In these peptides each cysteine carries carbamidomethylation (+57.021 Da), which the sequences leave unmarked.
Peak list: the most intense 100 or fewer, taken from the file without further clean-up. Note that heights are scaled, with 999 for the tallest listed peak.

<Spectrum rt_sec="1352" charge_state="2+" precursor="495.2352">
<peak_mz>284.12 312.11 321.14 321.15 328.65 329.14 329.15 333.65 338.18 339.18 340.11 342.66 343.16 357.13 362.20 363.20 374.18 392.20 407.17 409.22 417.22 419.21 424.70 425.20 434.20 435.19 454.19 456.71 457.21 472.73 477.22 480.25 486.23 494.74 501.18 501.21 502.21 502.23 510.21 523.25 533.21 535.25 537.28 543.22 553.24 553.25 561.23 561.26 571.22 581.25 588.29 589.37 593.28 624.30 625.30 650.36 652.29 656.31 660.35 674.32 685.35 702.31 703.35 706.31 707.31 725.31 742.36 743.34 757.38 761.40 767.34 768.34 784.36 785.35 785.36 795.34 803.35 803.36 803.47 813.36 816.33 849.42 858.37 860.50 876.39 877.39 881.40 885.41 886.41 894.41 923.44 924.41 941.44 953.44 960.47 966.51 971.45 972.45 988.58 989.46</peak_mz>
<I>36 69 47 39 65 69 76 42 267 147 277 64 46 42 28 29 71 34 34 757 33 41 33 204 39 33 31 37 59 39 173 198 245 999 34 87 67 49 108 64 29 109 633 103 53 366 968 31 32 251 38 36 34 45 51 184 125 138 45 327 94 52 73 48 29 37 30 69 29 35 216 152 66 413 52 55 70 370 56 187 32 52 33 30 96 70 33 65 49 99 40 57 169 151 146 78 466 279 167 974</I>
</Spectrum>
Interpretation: SVEIGAAYR plus an aluminium ion in place of three protons (+23.958 Da), site not determined, 90%
Taxon: Caulobacter vibrioides
Neutral mass: 988.456 Da
Matched peaks: 989.46 (prec); 409.22 (y3); 537.28 (y5); 785.35 (y7-18); 803.36 (y7); 553.25 (a6); 340.11 (b3); 338.18 (y2); 581.25 (b6); 486.23 (prec-18^2); 480.25 (y4); 650.36 (y6); 652.29 (b7); 510.21 (b5); 312.11 (a3); 885.41 (y8-17); 886.41 (y8-17 isotope); 392.20 (y3-17)

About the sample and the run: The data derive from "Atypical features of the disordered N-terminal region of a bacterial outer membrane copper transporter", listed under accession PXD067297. Sample organism: Caulobacter vibrioides NA1000. Cleaved with trypsin. Spectra from timsTOF Pro.